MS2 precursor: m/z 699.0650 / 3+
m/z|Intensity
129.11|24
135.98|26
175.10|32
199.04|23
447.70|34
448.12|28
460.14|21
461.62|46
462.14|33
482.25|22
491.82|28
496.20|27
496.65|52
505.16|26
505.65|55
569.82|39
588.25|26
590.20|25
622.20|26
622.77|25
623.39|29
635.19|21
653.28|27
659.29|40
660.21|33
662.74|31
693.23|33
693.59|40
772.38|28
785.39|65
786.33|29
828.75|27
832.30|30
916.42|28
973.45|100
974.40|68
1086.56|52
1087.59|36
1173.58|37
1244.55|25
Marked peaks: 175.10 = y1 | 588.25 = y6 | 659.29 = y7 | 772.38 = y8 | 916.42 = y10 | 973.45 = y11 | 1086.56 = y12 | 1173.58 = y13 | 785.39 = b7 | 461.62 = b8++ | 505.65 = b9++ | 590.20 = b11++ | 662.74 = b13++ | 496.20 = b4-H2O | 653.28 = b13-H2O++ | 129.11 = a1 | 693.23 = precursor-H2O+++ | 786.33 = b7 13C | 974.40 = y11 13C | 1087.59 = y12 13C
Sequence: RPLFLTGHSLGGSIATVAAAR (90%)
Formula: C93H155N29O26 | Matched intensity: 58% | Cleavages seen: 9 of 20 | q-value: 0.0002 | Protein's organism: Trichodesmium erythraeum | Precursor neutral mass: 2094.173 Da

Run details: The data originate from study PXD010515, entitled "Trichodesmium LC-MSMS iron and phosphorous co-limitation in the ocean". The sample material stems from Trichodesmium erythraeum IMS101. Proteins extracted, embedded in polyacrylamide tube gel, reduced, alkylated, trypsin digested, peptides extracted; label-free LC-MS/MS on Orbitrap Fusion. Experimental condition: strain: IMS101. The protease used was trypsin. Measured on Orbitrap Fusion. Fragment masses are of low resolution, good to about 0.5 m/z.